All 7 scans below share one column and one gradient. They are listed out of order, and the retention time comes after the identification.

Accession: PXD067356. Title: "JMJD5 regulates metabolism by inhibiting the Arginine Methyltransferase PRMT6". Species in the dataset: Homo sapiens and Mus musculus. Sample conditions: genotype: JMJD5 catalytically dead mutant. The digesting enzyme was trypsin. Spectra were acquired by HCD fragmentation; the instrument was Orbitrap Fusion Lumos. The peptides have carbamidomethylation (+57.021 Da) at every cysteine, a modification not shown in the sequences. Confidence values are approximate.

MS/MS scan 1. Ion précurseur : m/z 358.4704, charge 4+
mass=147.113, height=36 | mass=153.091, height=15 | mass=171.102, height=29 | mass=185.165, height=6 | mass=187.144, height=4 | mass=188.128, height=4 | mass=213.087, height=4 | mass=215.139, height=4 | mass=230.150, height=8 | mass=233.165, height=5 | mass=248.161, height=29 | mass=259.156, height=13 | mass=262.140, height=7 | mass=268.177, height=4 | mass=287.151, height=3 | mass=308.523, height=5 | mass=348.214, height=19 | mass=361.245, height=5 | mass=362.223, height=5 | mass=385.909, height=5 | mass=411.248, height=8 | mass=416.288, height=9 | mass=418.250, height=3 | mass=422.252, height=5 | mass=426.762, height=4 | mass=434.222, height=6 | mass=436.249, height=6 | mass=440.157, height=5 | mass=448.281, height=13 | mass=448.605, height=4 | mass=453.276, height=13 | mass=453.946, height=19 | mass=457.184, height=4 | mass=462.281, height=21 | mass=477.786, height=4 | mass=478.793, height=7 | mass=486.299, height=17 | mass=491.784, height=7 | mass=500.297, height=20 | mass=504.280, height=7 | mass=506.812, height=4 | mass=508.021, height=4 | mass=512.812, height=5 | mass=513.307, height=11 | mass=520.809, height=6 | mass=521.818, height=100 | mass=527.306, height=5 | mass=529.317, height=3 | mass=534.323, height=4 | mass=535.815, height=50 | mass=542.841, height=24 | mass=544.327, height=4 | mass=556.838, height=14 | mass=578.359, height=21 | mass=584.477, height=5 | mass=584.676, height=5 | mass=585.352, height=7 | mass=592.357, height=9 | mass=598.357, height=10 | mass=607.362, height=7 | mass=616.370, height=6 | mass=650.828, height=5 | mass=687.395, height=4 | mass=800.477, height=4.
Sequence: AKRPNRLSFITK, high, 99%
Labelled peaks: 147.113 y1+, 230.150 y2-H2O+, 248.161 y2+, 308.523 b8+++, 361.245 y3+, 362.223 b6++, 411.248 y10+++, 453.276 b8-H2O++, 453.946 y11+++, 462.281 b8++, 527.306 b9-NH3++, 529.317 y9-H2O++, 535.815 b9++, 592.357 b10++, 607.362 y10-H2O++, 616.370 y10++
RT: 22.4 min

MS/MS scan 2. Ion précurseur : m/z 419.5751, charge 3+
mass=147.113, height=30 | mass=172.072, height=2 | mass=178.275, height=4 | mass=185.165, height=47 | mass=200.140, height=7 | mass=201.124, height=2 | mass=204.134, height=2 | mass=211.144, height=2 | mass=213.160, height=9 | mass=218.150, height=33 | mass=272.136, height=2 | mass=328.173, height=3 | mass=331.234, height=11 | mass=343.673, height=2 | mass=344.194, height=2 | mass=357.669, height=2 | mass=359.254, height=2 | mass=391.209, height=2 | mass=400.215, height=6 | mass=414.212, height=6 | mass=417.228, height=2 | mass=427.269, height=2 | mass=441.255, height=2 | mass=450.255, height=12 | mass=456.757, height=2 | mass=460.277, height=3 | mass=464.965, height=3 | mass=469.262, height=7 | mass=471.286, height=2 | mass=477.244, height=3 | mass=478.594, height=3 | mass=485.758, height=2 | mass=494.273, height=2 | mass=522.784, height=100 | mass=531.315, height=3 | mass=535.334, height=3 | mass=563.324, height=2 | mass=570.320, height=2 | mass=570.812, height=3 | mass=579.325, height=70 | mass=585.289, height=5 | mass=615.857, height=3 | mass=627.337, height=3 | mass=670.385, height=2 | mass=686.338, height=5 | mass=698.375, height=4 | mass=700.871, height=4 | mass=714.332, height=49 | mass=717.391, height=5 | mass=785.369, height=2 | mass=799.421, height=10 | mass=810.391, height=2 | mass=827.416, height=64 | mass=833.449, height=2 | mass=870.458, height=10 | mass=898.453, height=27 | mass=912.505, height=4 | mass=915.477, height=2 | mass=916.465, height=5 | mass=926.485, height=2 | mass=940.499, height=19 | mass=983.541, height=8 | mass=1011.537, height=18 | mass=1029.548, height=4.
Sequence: VLGNRWAEIAK, high, 99%
Labelled peaks: 147.113 y1+, 172.072 GN internal, 185.165 a2+, 200.140 y2-H2O+, 201.124 y2-NH3+, 213.160 b2+, 218.150 y2+, 328.173 GNR internal, 331.234 y3+, 441.255 LGNR internal, 460.277 y4+, 485.758 y8-NH3++, 494.273 y8++, 522.784 y9++, 531.315 y5+, 570.320 y10-H2O++, 570.812 y10-NH3++, 579.325 y10++, 717.391 y6+, 926.485 b8+
RT: 30.3 min

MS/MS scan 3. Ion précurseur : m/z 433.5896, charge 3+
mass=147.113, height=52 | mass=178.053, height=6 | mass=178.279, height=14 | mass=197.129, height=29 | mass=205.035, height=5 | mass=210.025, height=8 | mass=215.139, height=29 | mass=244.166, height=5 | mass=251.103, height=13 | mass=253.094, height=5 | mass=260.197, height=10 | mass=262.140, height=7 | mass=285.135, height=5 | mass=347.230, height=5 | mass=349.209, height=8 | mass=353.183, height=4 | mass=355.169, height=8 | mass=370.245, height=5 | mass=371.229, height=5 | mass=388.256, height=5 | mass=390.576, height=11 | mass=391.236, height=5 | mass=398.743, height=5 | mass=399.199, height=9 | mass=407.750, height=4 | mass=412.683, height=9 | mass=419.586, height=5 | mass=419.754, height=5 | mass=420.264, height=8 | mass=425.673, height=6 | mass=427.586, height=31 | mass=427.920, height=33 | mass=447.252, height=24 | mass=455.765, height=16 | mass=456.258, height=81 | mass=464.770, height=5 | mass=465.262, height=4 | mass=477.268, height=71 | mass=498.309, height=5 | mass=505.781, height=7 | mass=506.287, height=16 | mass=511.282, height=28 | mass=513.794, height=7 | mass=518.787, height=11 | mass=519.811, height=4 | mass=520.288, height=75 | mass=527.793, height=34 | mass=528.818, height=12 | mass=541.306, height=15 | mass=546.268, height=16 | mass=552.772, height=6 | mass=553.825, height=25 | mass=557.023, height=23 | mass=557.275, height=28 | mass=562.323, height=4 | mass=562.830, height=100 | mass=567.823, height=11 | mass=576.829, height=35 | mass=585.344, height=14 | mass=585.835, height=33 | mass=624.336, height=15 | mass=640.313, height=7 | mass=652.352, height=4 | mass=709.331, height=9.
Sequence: EIQRLRDQLK, high, 99%
Labelled peaks: 147.113 y1+, 215.139 a2+, 260.197 y2+, 353.183 b3-H2O+, 370.245 y3-H2O+, 371.229 y3-NH3+, 388.256 y3+, 390.576 y9+++, 398.743 b6++, 427.586 parent-H2O+++, 427.920 parent-H2O+++ M+1, 447.252 b7-H2O++, 456.258 b7++, 511.282 b8-H2O++, 519.811 y8-H2O++, 520.288 b8++, 528.818 y8++, 567.823 b9-H2O++, 576.829 b9++
RT: 22.8 min

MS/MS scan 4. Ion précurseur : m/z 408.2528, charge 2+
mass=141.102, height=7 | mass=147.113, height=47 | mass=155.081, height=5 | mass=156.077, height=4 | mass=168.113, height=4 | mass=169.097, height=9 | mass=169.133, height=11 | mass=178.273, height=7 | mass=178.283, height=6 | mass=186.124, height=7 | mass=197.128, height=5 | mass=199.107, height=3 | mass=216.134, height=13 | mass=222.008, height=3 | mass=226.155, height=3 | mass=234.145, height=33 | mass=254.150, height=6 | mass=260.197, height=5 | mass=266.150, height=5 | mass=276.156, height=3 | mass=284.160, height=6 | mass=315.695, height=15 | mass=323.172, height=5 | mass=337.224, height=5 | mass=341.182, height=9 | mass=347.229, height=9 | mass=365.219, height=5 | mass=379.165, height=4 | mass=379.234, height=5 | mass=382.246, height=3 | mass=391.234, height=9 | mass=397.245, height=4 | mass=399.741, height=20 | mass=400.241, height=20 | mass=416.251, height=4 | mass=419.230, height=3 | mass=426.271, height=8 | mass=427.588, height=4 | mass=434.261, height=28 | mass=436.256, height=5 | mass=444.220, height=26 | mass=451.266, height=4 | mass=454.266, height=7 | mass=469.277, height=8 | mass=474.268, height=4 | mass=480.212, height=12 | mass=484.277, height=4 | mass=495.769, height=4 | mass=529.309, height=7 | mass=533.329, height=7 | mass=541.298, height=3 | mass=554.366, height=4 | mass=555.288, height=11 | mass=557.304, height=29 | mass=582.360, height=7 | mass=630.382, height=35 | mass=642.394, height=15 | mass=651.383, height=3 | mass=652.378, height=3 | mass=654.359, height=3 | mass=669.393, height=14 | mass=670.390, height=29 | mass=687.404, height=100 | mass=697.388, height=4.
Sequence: KGPVSLSK, high, 99%
Labelled peaks: 147.113 y1+, 155.081 GP internal, 168.113 b2-H2O+, 169.097 b2-NH3+, 169.133 PV-CO internal, 186.124 b2+, 197.128 PV internal, 216.134 y2-H2O+, 234.145 y2+, 254.150 GPV internal, 266.150 b3-NH3+, 284.160 PVS internal, 315.695 y6++, 341.182 GPVS internal, 347.229 y3+, 365.219 b4-NH3+, 382.246 b4+, 397.245 PVSL internal, 399.741 parent-NH3++, 400.241 parent-NH3++ M+1, 416.251 y4-H2O+, 434.261 y4+, 451.266 b5-H2O+, 469.277 b5+, 484.277 PVSLS internal, 533.329 y5+, 554.366 a6+, 582.360 b6+, 630.382 y6+, 651.383 b7-H2O+, 669.393 b7+, 687.404 y7+
RT: 16.0 min

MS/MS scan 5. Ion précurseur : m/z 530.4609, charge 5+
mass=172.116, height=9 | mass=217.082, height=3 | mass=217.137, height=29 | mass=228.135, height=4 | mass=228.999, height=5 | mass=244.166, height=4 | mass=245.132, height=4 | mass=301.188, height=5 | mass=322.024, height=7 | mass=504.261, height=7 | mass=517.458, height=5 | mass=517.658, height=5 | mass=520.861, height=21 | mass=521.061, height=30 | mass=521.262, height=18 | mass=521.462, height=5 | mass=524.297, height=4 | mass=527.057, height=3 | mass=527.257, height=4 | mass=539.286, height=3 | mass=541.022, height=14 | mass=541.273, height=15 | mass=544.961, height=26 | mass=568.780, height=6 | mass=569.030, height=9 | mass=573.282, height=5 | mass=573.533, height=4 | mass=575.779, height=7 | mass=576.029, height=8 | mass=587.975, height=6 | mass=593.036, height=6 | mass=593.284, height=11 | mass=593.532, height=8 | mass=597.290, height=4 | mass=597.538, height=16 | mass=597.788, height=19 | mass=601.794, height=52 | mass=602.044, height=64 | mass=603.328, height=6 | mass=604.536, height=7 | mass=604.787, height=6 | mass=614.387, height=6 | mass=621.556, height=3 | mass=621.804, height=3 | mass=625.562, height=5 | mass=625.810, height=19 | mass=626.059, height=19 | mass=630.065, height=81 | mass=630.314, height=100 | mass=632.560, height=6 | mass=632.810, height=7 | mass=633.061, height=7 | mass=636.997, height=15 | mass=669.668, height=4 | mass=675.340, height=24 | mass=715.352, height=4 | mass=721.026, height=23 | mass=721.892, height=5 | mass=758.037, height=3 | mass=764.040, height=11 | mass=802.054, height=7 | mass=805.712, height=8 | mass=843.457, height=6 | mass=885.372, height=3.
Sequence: MLNEHDFEVRGDVVNGRNHQGPK, high, 99%
Labelled peaks: 217.137 a2+, 244.166 y2+, 245.132 b2+, 301.188 y3+, 504.261 y9++, 527.057 parent-NH3^5, 527.257 parent-NH3^5 M+1, 544.961 y15+++, 587.975 y16+++, 603.328 y11++, 636.997 y17+++, 675.340 y18+++, 721.026 y19+++, 764.040 y20+++, 802.054 y21+++
RT: 28.3 min

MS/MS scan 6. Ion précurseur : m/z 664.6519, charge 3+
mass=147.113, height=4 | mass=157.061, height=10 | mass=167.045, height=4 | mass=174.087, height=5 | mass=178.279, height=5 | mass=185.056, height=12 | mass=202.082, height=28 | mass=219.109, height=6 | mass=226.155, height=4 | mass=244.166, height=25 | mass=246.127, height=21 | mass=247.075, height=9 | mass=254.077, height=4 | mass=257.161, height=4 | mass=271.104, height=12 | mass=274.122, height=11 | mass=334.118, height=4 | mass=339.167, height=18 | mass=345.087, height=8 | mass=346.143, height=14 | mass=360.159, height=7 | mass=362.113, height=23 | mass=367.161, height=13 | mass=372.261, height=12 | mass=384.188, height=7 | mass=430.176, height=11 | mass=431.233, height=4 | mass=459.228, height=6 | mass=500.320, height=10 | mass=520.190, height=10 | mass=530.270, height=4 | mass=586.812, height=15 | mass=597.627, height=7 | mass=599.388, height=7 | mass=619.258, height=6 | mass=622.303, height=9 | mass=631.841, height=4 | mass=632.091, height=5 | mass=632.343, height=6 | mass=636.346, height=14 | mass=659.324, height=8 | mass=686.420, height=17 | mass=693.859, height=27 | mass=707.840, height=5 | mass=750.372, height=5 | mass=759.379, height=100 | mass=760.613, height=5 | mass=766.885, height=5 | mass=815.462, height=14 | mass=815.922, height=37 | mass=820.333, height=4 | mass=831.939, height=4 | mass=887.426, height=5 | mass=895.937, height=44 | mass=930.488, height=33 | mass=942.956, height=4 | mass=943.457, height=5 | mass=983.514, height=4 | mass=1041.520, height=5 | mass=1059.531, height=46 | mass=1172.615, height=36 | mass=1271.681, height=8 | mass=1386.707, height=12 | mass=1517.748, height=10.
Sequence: SNCIMDVLEDESVQKPK, high, 99%
Labelled peaks: 147.113 y1+, 174.087 a2+, 185.056 b2-NH3+, 202.082 b2+, 226.155 y2-H2O+, 244.166 y2+, 246.127 CI-CO internal, 247.075 MD internal, 257.161 QK internal, 274.122 CI internal, 334.118 a3+, 345.087 b3-NH3+, 346.143 MDV internal, 360.159 IMD internal, 362.113 b3+, 372.261 y3+, 459.228 IMDV internal, 500.320 y4+, 520.190 CIMD internal, 530.270 y9++, 586.812 y10++, 597.627 y15+++, 599.388 y5+, 636.346 y11++, 686.420 y6+, 693.859 y12++, 750.372 y13-H2O++, 759.379 y13++, 815.462 y7+, 815.922 y14++, 820.333 b7+, 887.426 y15-NH3++, 895.937 y15++, 930.488 y8+, 1041.520 y9-H2O+, 1059.531 y9+, 1172.615 y10+, 1271.681 y11+, 1386.707 y12+, 1517.748 y13+
RT: 39.7 min

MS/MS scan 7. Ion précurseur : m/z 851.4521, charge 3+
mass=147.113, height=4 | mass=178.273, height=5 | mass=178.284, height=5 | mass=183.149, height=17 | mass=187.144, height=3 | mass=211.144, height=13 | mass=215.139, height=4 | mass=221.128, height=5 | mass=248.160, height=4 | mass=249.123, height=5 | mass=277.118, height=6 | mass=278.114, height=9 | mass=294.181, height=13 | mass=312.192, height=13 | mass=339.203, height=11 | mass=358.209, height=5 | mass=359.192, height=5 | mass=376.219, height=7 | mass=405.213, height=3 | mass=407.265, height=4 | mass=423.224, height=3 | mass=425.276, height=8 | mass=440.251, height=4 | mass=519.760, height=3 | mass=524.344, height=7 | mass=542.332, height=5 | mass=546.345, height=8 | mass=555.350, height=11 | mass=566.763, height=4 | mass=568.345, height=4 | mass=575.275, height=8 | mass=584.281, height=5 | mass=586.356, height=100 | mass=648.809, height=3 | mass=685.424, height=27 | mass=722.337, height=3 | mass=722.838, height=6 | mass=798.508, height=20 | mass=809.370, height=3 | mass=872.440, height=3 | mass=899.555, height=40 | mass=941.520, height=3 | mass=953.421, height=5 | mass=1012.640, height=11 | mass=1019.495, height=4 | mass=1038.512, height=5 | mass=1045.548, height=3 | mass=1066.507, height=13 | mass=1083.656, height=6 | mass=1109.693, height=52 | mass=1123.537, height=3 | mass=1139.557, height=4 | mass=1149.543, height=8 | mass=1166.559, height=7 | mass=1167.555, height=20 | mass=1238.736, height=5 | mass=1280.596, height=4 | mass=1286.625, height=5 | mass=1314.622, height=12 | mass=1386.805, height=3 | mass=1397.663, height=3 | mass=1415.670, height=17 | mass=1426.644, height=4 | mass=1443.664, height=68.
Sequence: YNFNNRGSLTFEPLTLVPIQTK, high, 99%
Labelled peaks: 147.113 y1+, 183.149 PL-CO internal, 187.144 LT-CO internal, 211.144 PL internal, 215.139 LT internal, 221.128 TF-CO internal, 248.160 y2+, 249.123 TF internal, 277.118 FE internal, 278.114 b2+, 294.181 PLT-H2O internal, 312.192 PLT internal, 339.203 PIQ internal, 358.209 y3-H2O+, 359.192 y3-NH3+, 376.219 y3+, 425.276 PLTL internal, 440.251 PIQT internal, 524.344 PLTLV internal, 546.345 y10-H2O++, 555.350 y10++, 568.345 y5-H2O+, 575.275 b10-H2O++, 584.281 b10++, 586.356 y5+, 648.809 b11-H2O++, 685.424 y6+, 722.337 b12++, 722.838 b12++ M+1, 798.508 y7+, 809.370 b6+, 899.555 y8+, 953.421 b8+, 1012.640 y9+, 1038.512 a9+, 1066.507 b9+, 1109.693 y10+, 1139.557 a10+, 1149.543 b10-H2O+, 1167.555 b10+, 1238.736 y11+, 1286.625 a11+, 1314.622 b11+, 1415.670 a12+, 1426.644 b12-NH3+, 1443.664 b12+
RT: 49.4 min